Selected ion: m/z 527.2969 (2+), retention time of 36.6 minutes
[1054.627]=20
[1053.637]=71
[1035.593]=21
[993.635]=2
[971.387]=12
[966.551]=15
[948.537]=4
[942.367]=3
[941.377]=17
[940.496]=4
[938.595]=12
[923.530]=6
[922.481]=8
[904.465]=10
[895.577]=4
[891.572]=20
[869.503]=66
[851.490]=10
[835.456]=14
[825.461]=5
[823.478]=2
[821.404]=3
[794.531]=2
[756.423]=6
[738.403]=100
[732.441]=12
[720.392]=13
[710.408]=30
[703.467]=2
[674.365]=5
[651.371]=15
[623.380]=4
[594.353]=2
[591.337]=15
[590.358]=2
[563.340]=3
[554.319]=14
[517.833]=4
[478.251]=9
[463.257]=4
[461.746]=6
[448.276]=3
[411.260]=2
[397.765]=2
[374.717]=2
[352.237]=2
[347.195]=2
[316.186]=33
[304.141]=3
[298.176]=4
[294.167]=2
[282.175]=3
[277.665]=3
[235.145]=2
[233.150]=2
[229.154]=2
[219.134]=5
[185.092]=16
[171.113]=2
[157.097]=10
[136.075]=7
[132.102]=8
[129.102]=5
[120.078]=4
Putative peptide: SPHRIFPSL [99%]
Elemental formula: C49H76N14O12 | Theoretical neutral mass: 1052.5767 Da | Bond coverage: 8 of 8 | Taxon: Homo sapiens | Measured neutral mass: 1052.579 Da | Order not fixed by the main ion series: none
Explained peaks:
m/z 738.403: b6
m/z 869.503: y7
m/z 316.186: y3
m/z 710.408: a6
m/z 185.092: b2
m/z 651.371: int(PHRIF)
m/z 591.337: b5
m/z 966.551: y8
m/z 554.319: int(HRIF)
m/z 835.456: b7
m/z 720.392: b6-H2O
m/z 732.441: y6
m/z 157.097: a2
m/z 851.490: y7-H2O
m/z 478.251: b4
m/z 922.481: b8
m/z 132.102: y1
m/z 461.746: b8 2+
m/z 219.134: y2
m/z 463.257: y4
m/z 948.537: y8-H2O
m/z 120.078: imm. F
m/z 298.176: y3-H2O
m/z 304.141: b3-H2O
m/z 563.340: a5
m/z 294.167: int(HR)

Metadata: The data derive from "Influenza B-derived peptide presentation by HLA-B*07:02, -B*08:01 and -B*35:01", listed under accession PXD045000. Species sampled: Homo sapiens. Peptides analyzed as is, no protease digest. The peptides were measured on Q Exactive.